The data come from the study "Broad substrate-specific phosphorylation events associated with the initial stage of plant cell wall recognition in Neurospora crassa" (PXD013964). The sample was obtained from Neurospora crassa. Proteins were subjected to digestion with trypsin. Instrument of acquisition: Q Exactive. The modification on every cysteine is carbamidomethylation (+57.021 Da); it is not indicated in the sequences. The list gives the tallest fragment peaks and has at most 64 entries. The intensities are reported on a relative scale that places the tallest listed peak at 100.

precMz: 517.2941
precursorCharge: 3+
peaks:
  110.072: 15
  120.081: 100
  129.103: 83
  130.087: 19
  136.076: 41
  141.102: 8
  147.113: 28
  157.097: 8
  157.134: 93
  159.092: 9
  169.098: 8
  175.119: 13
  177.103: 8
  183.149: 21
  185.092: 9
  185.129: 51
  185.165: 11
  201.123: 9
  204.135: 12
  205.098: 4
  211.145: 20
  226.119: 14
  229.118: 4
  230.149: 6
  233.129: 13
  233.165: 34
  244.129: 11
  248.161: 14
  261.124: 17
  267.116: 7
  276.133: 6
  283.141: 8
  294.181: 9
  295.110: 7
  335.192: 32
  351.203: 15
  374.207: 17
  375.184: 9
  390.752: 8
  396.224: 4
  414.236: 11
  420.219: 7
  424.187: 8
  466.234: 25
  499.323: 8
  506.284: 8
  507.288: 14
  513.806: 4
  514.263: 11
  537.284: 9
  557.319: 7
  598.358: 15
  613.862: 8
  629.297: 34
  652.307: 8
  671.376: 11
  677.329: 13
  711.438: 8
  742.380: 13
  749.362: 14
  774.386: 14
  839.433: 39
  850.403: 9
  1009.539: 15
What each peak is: {"147.11": "y1", "248.16": "y2", "335.19": "y3", "466.23": "y4", "629.30": "y5", "742.38": "y6", "839.43": "y7", "420.22": "y7++", "1009.54": "y9", "185.13": "b2", "598.36": "b6", "711.44": "b7", "129.10": "y1-H2O", "130.09": "y1-NH3", "230.15": "y2-H2O", "159.09": "y3-H2O++", "157.13": "a2", "183.15": "int(LP-CO)", "201.12": "int(LD-CO)", "211.15": "int(LP)", "229.12": "int(LD)", "244.13": "int(DK)", "267.12": "int(YM-CO)", "295.11": "int(YM)", "374.21": "int(PLY)", "414.24": "int(LDKG)", "136.08": "immonium Y"}
Hits:
- LALDKGLPLYMSTK, probability 99%
Modified residues: none; Mass error: +1.2 ppm; Intensity explained: 57%; Backbone bonds with an ion: 10 of 13; From protein: Isocitrate dehydrogenase [NADP] (tca-5, V5ILI1); Protein positions: 250-263; Measured neutral mass: 1548.860 Da